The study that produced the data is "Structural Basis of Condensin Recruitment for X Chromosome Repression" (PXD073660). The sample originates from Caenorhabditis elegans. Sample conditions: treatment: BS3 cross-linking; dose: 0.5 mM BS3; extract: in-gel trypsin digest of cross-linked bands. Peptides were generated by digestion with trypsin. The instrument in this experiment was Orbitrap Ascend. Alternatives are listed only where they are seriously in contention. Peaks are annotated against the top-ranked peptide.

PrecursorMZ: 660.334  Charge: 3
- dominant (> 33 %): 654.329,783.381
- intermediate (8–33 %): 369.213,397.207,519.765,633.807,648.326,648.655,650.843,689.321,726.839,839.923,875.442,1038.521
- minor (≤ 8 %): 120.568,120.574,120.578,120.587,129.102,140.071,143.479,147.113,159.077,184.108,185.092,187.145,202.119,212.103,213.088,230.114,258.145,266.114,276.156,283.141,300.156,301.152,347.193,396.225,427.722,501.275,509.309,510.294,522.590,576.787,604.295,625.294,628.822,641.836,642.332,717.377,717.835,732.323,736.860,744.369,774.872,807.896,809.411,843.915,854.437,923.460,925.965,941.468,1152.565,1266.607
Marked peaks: y1-H2O (129.102), y1 (147.113), internal PS (185.092), a2 (202.119), b2-H2O (212.103), b2-NH3 (213.088), b2 (230.114), y2-H2O (258.145), y2 (276.156), b3-H2O (283.141), internal IE[Carbamidomethyl] (300.156), b3 (301.152), y3 (347.193), b4-H2O (396.225), b4-NH3 (397.207), y7^2+ (427.722), b5-H2O (509.309), b5-NH3 (510.294), y9^2+ (519.765), y10^2+ (576.787), y5 (604.295), y11-NH3^2+ (625.294), y11^2+ (633.807), precursor-H2O^3+ (654.329), y6 (717.377), y12-H2O^2+ (717.835), y12^2+ (726.839), y13-NH3^2+ (774.872), y13^2+ (783.381), b14-H2O^2+ (807.896), b7-H2O (809.411), y14^2+ (839.923), b15-NH3^2+ (843.915), y7 (854.437), y15^2+ (875.442), b8-H2O (923.460), y16^2+ (925.965), b8 (941.468), b9 (1038.521), y10 (1152.565), y11 (1266.607)
Best candidate: QTAIIE[Carbamidomethyl]NNPSHLEQAEK (90%)
Modified residues: carbamidomethylation on E6
Calculated monoisotopic mass: 1977.9756 Da
Cleavages seen: 15 of 16
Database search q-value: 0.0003
Protein: Chromosome condensation protein dpy-27 (dpy-27, P48996)
Taxon: Caenorhabditis elegans
Precursor neutral mass: 1977.980 Da
Order not fixed by the main ion series: E13-Q14